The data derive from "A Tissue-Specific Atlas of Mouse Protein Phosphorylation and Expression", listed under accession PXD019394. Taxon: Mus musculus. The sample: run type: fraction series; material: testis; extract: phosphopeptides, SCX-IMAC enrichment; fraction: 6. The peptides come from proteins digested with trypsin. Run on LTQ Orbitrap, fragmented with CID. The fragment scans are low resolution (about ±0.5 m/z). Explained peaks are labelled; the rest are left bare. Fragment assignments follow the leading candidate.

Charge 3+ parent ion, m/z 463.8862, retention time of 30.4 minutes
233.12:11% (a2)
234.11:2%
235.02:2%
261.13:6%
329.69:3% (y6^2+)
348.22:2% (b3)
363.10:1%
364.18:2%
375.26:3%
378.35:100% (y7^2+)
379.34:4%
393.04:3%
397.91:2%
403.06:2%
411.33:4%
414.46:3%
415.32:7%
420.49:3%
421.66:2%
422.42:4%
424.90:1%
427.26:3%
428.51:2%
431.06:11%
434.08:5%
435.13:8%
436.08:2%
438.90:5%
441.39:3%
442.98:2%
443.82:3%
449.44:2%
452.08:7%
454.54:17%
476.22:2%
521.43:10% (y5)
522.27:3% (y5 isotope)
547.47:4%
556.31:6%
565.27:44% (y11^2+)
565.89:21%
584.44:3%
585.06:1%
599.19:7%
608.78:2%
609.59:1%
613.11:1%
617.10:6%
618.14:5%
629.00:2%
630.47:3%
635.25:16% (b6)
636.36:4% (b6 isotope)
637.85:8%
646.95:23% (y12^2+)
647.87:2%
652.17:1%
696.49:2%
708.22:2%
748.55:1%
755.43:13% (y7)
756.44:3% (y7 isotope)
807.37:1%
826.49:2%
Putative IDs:
- PYSSAEPHVSGMK: secure
Theoretical neutral mass: 1388.6395 Da
Precursor mass error: -1.9 ppm
Source protein: Transcription intermediary factor 1-beta (Trim28, Q62318)
Residues: 457-469
Neutral mass: 1388.637 Da
Specificity: one end was not made by the enzyme